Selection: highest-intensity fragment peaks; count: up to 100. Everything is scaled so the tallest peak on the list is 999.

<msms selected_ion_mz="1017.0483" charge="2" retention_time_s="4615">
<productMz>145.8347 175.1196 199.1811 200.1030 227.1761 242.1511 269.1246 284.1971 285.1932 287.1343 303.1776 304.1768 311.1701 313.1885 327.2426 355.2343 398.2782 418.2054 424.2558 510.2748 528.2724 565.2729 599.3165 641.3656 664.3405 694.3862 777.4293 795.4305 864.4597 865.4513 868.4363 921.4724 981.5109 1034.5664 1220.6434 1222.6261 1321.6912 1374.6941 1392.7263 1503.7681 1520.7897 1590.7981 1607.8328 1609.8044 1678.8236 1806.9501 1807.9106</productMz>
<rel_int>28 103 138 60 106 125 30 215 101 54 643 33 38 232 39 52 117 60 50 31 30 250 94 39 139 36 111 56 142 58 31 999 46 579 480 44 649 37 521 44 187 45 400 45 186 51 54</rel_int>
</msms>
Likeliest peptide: ILGAASQATWLGSLVFDGAR
Estimated confidence: 0.99
Mods: none; Elemental formula: C92H145N25O27; Error: +3.9 ppm; Bonds covered: 17 of 19; Order not shown by the fragments: G18-A19
Fragment assignments: 175.1196: y1+; 199.1811: a2+; 200.1030: int(QA); 227.1761: b2+; 242.1511: int(LGA); 269.1246: int(ASQ-H2O); 284.1971: b3+; 287.1343: int(ASQ); 303.1776: y3+; 313.1885: int(LGAA); 355.2343: b4+; 418.2054: y4+; 565.2729: y5+; 641.3656: b7+; 664.3405: y6+; 694.3862: b8-H2O+; 777.4293: y7+; 795.4305: b9-H2O+; 864.4597: y8+; 921.4724: y9+; 981.5109: b10-H2O+; 1034.5664: y10+; 1220.6434: y11+; 1321.6912: y12+; 1392.7263: y13+; 1503.7681: y14-NH3+; 1520.7897: y14+; 1590.7981: y15-NH3+; 1607.8328: y15+

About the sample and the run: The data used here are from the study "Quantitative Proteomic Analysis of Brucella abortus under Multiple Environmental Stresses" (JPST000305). The analysed material came from Brucella abortus. Conditions of this sample: strain: 104-M; material: cells. enzyme=trypsin. Data acquired on Q Exactive.